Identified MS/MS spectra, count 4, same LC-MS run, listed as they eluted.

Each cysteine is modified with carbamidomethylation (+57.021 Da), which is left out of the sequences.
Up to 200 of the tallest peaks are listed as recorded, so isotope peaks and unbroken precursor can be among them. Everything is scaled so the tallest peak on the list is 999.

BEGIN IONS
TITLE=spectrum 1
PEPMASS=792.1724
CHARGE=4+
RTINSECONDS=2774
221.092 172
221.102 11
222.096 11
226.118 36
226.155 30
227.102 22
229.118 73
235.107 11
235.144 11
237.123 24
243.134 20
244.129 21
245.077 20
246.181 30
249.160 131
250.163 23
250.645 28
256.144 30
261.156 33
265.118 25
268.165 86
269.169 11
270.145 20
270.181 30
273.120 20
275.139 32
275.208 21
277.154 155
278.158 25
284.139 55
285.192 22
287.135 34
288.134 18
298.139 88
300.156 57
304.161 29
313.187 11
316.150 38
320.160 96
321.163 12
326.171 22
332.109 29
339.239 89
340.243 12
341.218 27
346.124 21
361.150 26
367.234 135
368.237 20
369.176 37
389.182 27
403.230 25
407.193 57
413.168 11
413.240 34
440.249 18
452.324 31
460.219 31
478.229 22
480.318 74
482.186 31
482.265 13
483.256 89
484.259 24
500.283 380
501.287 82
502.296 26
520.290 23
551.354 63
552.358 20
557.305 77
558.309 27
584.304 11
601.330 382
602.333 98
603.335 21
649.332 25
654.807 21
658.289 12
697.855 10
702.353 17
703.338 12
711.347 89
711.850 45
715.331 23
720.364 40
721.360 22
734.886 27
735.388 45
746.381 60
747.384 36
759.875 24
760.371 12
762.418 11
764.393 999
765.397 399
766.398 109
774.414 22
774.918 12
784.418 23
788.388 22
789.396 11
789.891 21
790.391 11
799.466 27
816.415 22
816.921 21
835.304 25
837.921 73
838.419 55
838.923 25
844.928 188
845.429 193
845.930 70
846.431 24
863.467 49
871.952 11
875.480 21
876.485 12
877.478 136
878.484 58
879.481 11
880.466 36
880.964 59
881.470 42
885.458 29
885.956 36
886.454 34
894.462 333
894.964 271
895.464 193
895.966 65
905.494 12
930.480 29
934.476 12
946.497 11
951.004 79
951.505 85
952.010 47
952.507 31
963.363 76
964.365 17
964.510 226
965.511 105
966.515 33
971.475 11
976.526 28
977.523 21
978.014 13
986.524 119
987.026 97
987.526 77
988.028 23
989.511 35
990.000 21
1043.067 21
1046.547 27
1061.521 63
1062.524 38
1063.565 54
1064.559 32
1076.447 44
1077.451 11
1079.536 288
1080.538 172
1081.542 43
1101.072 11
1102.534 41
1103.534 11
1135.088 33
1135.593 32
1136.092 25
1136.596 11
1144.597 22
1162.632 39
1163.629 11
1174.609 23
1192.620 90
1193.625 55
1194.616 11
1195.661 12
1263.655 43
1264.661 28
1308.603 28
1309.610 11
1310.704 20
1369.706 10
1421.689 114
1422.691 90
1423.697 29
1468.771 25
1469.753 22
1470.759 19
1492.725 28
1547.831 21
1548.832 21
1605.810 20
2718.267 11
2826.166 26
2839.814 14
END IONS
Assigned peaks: b2 (221.092); b2 M+1 (222.096); internal DI (229.118); internal YT-CO (237.123); internal DK (244.129); internal ED (245.077); internal IY-CO (249.160); internal IY-CO M+1 (250.163); y4^2+ (250.645); internal YT (265.118); internal PIG (268.165); internal PIG M+1 (269.169); internal IGV (270.181); internal IY (277.154); internal IY M+1 (278.158); y2-NH3 (287.135); internal IDS-H2O (298.139); internal AID (300.156); y2 (304.161); internal IDS (316.150); b3 (320.160); b3 M+1 (321.163); internal DIP (326.171); internal GVIA (341.218); internal TED (346.124); internal PIGV (367.234); internal PIGV M+1 (368.237); b4-H2O (389.182); y3 (403.230); b4 (407.193); internal IAID (413.240); b5-H2O (460.219); b5 (478.229); internal PIGVI (480.318); y4-NH3 (483.256); y4-NH3 M+1 (484.259); y4 (500.283); y4 M+1 (501.287); internal PIGVIA (551.354); internal PIGVIA M+1 (552.358); y5-NH3 (584.304); y5 (601.330); y5 M+1 (602.333); y5 M+2 (603.335); b12^2+ (654.807); b7-H2O (703.338); b13^2+ (711.347); b13^2+ M+1 (711.850); y6-H2O (746.381); y6-H2O M+1 (747.384); b14^2+ (759.875); b14^2+ M+1 (760.371); y6 (764.393); y6 M+1 (765.397); y6 M+2 (766.398); b15^2+ (816.415); b15^2+ M+1 (816.921); b16^2+ (844.928); b16^2+ M+1 (845.429); b16^2+ M+2 (845.930); b16^2+ M+3 (846.431); y16-NH3^2+ (863.467); y7 (877.478); y7 M+1 (878.484); y7 M+2 (879.481); b17-H2O^2+ (885.458); b17-NH3^2+ (885.956); b17-NH3^2+ M+1 (886.454); b17^2+ (894.462); b17^2+ M+1 (894.964); b17^2+ M+2 (895.464); b17^2+ M+3 (895.966); y8-H2O (946.497); b18^2+ (951.004); b18^2+ M+1 (951.505); b18^2+ M+2 (952.010); b18^2+ M+3 (952.507); y8 (964.510); y8 M+1 (965.511); y8 M+2 (966.515); b19^2+ (986.524); b19^2+ M+1 (987.026); b19^2+ M+2 (987.526); b19^2+ M+3 (988.028); b20^2+ (1043.067); y9-H2O (1061.521); y9-H2O M+1 (1062.524); y9 (1079.536); y9 M+1 (1080.538); y9 M+2 (1081.542); b22-H2O^2+ (1135.088); b22-H2O^2+ M+1 (1135.593); b22-H2O^2+ M+2 (1136.092); b22-H2O^2+ M+3 (1136.596); y10-H2O (1174.609); y10 (1192.620); y10 M+1 (1193.625); y11 (1263.655); y11 M+1 (1264.661); b12 (1308.603); b12 M+1 (1309.610); b13 (1421.689); b13 M+1 (1422.691); b13 M+2 (1423.697)
Proposed sequence: GYVSADKNKTEDIPIGVIAIDSIYTPVER with an M+2 precursor [high, 99%]

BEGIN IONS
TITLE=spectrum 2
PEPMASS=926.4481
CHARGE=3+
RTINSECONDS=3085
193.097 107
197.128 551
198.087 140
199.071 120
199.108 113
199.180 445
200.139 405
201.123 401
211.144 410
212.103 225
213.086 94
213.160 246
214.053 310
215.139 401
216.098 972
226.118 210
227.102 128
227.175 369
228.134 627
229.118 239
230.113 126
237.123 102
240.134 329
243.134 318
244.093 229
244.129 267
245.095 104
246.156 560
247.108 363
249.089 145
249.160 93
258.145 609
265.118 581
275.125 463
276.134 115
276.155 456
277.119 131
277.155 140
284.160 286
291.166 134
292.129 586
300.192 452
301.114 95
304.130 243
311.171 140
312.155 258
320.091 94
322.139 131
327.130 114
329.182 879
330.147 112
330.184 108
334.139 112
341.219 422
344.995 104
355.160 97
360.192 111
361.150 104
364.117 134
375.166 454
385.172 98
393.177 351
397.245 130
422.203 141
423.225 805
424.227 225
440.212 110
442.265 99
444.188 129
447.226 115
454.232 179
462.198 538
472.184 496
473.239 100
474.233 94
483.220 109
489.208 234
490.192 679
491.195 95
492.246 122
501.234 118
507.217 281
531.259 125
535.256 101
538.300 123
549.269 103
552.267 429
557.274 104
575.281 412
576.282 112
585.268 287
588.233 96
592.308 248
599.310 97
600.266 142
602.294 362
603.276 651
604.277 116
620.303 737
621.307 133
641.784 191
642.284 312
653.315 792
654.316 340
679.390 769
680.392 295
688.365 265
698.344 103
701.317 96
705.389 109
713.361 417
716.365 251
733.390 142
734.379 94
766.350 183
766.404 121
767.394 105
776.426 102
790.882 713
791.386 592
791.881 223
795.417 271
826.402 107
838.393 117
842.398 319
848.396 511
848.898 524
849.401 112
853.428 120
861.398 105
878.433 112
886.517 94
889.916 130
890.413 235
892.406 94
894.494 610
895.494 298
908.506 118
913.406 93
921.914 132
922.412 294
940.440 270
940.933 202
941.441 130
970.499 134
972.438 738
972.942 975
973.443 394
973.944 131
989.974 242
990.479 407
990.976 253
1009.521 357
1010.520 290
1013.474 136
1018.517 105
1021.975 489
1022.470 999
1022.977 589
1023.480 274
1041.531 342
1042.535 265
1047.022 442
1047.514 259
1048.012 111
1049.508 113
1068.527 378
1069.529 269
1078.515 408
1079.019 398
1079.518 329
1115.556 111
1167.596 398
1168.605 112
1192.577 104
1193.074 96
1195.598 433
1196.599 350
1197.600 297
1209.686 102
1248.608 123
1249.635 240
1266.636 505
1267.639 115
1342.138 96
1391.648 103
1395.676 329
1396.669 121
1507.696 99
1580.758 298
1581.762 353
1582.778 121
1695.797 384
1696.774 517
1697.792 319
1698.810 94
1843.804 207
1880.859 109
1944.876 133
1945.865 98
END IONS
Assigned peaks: y2-H2O (258.145); y2 (276.155); b3 (292.129); internal N[Deamidated]GQ (301.114); internal GYT-H2O (304.130); internal TNL-H2O (311.171); internal M[Oxidation]N[Deamidated]G (320.091); internal GYT (322.139); internal TNL (329.182); internal TNL M+1 (330.184); internal NLI (341.219); internal TM[Oxidation]N[Deamidated] (364.117); b4-H2O (375.166); b4 (393.177); y3 (423.225); y3 M+1 (424.227); internal TNLI (442.265); b5-H2O (489.208); b5-NH3 (490.192); b5-NH3 M+1 (491.195); internal YTNL (492.246); b5 (507.217); y4 (552.267); a6 (592.308); b6-H2O (602.294); b6-NH3 (603.276); b6-NH3 M+1 (604.277); b6 (620.303); b6 M+1 (621.307); y5 (653.315); y5 M+1 (654.316); y11^2+ (698.344); a7 (705.389); b7-NH3 (716.365); b7 (733.390); y6 (766.404); y13^2+ (790.882); y13^2+ M+1 (791.386); y13^2+ M+2 (791.881); y14^2+ (848.396); y14^2+ M+1 (848.898); y14^2+ M+2 (849.401); y15-CH4SO^2+ (889.916); y15-CH4SO^2+ M+1 (890.413); y7 (894.494); y7 M+1 (895.494); y15-NH3^2+ (913.406); y15^2+ (921.914); y15^2+ M+1 (922.412); y16-CH4SO^2+ (940.440); y16-CH4SO^2+ M+1 (940.933); y16-CH4SO^2+ M+2 (941.441); y16^2+ (972.438); y16^2+ M+1 (972.942); y16^2+ M+2 (973.443); y16^2+ M+3 (973.944); y17-CH4SO^2+ (989.974); y17-CH4SO^2+ M+1 (990.479); y17-CH4SO^2+ M+2 (990.976); y8 (1009.521); y8 M+1 (1010.520); y17^2+ (1021.975); y17^2+ M+1 (1022.470); y17^2+ M+2 (1022.977); y17^2+ M+3 (1023.480); y18^2+ (1078.515); y18^2+ M+1 (1079.019); y18^2+ M+2 (1079.518); y9 (1195.598); y9 M+1 (1196.599); y9 M+2 (1197.600); y10 (1266.636); y10 M+1 (1267.639); y11 (1395.676); y11 M+1 (1396.669); y13 (1580.758); y13 M+1 (1581.762); y13 M+2 (1582.778); y14 (1695.797)
Proposed sequence: AGYTNLIVTM[Oxidation]N[Deamidated]GQEAWDKLTEFEK with an M+2 precursor [fairly high, 90%]

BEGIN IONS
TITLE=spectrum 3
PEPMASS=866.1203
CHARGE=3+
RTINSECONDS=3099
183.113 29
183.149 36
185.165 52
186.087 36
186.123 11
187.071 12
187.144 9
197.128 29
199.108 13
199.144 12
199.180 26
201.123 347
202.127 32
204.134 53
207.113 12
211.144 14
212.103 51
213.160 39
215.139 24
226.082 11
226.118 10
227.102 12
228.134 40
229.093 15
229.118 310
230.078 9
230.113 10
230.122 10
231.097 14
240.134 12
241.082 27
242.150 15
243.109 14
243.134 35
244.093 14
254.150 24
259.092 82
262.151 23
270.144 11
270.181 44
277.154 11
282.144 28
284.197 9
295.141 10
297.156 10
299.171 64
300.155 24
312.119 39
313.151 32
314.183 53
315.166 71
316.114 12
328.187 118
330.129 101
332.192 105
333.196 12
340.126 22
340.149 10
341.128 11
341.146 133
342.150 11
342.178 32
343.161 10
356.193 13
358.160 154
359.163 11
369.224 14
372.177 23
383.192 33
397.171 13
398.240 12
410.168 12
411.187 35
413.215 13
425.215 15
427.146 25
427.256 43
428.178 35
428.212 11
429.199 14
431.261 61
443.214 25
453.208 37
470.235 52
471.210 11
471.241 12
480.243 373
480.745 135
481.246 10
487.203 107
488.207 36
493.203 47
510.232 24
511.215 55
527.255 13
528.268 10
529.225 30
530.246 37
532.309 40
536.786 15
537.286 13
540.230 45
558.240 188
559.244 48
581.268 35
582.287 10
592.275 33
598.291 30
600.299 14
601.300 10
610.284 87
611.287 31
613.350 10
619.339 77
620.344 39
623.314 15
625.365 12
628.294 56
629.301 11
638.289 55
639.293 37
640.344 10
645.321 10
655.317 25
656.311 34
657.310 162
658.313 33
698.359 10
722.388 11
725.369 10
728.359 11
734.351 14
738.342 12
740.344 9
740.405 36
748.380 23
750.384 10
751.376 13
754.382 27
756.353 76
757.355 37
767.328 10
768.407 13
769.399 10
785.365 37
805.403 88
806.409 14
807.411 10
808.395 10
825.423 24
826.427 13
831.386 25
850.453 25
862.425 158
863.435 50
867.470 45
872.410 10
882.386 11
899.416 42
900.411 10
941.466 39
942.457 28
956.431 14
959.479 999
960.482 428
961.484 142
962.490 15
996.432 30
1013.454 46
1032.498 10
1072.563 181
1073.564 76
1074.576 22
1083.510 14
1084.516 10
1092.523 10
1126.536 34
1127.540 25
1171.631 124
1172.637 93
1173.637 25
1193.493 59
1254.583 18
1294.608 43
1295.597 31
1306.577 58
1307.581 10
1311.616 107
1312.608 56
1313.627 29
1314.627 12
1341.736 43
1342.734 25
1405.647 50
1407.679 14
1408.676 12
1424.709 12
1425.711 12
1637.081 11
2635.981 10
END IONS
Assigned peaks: internal LP-CO (183.149); internal IV-CO (185.165); internal QG (186.087); y2-H2O (186.123); internal GE (187.071); a2 (201.123); a2 M+1 (202.127); y2 (204.134); internal LP (211.144); internal PGG (212.103); internal IV (213.160); internal LE-CO (215.139); internal GGE-H2O (226.082); internal VQ (228.134); internal NGG (229.093); b2 (229.118); b2 M+1 (230.122); internal EE-CO (231.097); internal EE-H2O (241.082); internal LQ (242.150); internal QN (243.109); internal LE (243.134); internal GGE (244.093); internal EE (259.092); internal GIV (270.181); internal EAV-H2O (282.144); internal AVQ (299.171); internal EAV (300.155); internal EEA-H2O (312.119); y3-H2O (314.183); y3-NH3 (315.166); internal EEA (330.129); y3 (332.192); y3 M+1 (333.196); b3-H2O (340.149); internal PGGE (341.146); internal PGGE M+1 (342.150); internal VQN (342.178); internal GGLQ (356.193); b3 (358.160); b3 M+1 (359.163); internal LEE (372.177); internal QGIV (398.240); internal AVQN (413.215); internal PGGES (428.178); internal EAVQ (428.212); internal EEAV (429.199); y4 (431.261); internal LEEA (443.214); y10^2+ (480.243); y10^2+ M+1 (480.745); y10^2+ M+2 (481.246); b4 (487.203); b4 M+1 (488.207); y11-NH3^2+ (528.268); internal PGGEST (529.225); a5 (530.246); y5 (532.309); y11^2+ (536.786); y11^2+ M+1 (537.286); b5-H2O (540.230); b5 (558.240); b5 M+1 (559.244); y6 (619.339); y6 M+1 (620.344); b6 (657.310); b6 M+1 (658.313); y7 (748.380); b7 (785.365); y8 (805.403); y8 M+1 (806.409); y8 M+2 (807.411); y9 (862.425); y9 M+1 (863.435); b8-NH3 (882.386); b8 (899.416); y10-H2O (941.466); y10-NH3 (942.457); b9 (956.431); y10 (959.479); y10 M+1 (960.482); y10 M+2 (961.484); y10 M+3 (962.490); b10-NH3 (996.432); b10 (1013.454); y11 (1072.563); y11 M+1 (1073.564); y11 M+2 (1074.576); b11 (1126.536); b11 M+1 (1127.540); y12 (1171.631); y12 M+1 (1172.637); y12 M+2 (1173.637); b13 (1311.616); y14 (1341.736); y14 M+1 (1342.734); b14-NH3 (1407.679); b14-NH3 M+1 (1408.676); b14 (1424.709); b14 M+1 (1425.711)
Proposed sequence: DLEEAVQNGGLQGIVLPGGESTVQGK with an M+1 precursor [high, 99%]

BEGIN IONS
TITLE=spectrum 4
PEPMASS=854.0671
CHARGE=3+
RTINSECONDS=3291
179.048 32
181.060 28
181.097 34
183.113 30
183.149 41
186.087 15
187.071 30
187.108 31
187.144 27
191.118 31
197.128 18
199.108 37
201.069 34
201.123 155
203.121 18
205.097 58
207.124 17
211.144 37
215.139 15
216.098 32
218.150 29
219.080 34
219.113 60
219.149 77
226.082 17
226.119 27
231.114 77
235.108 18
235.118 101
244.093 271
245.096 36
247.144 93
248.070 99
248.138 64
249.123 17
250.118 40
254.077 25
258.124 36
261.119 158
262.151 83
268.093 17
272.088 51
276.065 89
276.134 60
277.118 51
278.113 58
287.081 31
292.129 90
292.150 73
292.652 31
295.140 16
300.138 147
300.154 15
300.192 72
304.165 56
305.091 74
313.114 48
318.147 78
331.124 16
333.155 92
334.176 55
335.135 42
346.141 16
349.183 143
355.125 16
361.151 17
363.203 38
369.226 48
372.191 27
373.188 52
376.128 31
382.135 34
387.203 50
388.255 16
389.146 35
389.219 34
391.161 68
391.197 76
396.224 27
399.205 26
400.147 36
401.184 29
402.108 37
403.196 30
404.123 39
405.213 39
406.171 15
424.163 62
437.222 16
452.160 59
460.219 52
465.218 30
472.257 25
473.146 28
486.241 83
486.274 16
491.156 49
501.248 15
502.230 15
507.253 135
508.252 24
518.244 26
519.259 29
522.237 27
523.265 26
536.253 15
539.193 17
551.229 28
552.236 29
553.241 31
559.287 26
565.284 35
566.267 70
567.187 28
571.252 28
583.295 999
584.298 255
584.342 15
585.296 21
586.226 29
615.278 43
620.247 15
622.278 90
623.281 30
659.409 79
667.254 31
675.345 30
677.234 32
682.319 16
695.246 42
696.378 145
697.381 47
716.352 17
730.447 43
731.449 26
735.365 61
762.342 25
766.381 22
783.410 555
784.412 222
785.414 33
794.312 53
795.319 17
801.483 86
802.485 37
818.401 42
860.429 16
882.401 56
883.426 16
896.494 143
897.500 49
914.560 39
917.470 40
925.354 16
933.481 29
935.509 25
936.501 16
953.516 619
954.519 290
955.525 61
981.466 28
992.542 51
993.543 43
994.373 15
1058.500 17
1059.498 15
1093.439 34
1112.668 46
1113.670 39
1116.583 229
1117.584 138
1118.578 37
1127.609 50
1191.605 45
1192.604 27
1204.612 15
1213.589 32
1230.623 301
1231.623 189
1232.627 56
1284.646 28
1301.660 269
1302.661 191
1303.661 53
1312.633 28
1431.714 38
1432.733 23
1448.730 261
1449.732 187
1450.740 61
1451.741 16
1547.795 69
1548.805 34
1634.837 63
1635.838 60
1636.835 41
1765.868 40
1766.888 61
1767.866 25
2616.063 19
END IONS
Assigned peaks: internal IS-H2O (183.113); internal LP-CO (183.149); internal AN (186.087); internal AD (187.071); internal SV (187.108); internal FA-CO (191.118); internal MS-H2O (201.069); internal IS (201.123); internal VM-CO (203.121); internal GF (205.097); internal PH-CO (207.124); internal LP (211.144); a3 (216.098); internal MS (219.080); internal FA (219.113); internal FV-CO (219.149); b3-H2O (226.082); internal VM (231.114); internal PH (235.118); b3 (244.093); b3 M+1 (245.096); internal FV (247.144); internal CS (248.070); internal NY-CO (250.118); y2 (262.151); internal DC (276.065); internal NY (278.113); internal CSG-H2O (287.081); internal SGF (292.129); y5^2+ (292.150); y5^2+ M+1 (292.652); internal VMS-H2O (300.138); internal GFV (304.165); internal CSG (305.091); internal VMS (318.147); internal FAN (333.155); internal SVF (334.176); internal NYG (335.135); y3 (349.183); a4 (376.128); internal SGFV (391.197); b4 (404.123); internal SVFA (405.213); internal ANYG (406.171); internal CSGF (452.160); internal FVMS (465.218); b5-H2O (473.146); y4 (486.241); b5 (491.156); y5-H2O (565.284); y5-NH3 (566.267); y5 (583.295); y5 M+1 (584.298); y5 M+2 (585.296); a7 (667.254); b7-H2O (677.234); b7 (695.246); y6 (696.378); y6 M+1 (697.381); y13-NH3^2+ (716.352); y7-NH3 (766.381); y7 (783.410); y7 M+1 (784.412); y7 M+2 (785.414); b8 (794.312); b8 M+1 (795.319); y8 (896.494); y8 M+1 (897.500); b9 (925.354); y9-H2O (935.509); y9 (953.516); y9 M+1 (954.519); y9 M+2 (955.525); b10-H2O (994.373); b11-H2O (1093.439); y10 (1116.583); y10 M+1 (1117.584); y10 M+2 (1118.578); y11-NH3 (1213.589); y11 (1230.623); y11 M+1 (1231.623); y11 M+2 (1232.627); y12 (1301.660); y12 M+1 (1302.661); y12 M+2 (1303.661); y13 (1448.730); y13 M+1 (1449.732); y13 M+2 (1450.740); y13 M+3 (1451.741); y14 (1547.795); y14 M+1 (1548.805); y15 (1634.837); y15 M+1 (1635.838); y15 M+2 (1636.835); y16 (1765.868)
Proposed sequence: GADCSGFVMSVFANYGISLPHSSR with an M+1 precursor [high, 99%]

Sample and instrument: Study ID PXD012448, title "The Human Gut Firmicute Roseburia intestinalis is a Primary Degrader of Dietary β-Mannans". The material is from Roseburia intestinalis L1-82. Experimental condition: strain: L1-82; genome: PRJNA30005; medium: YCFA with 0.5% acetylated galactoglucomannan; time: mid-exponential phase. Digestion was done with trypsin. For these measurements the instrument was Q Exactive and fragmentation was done by HCD.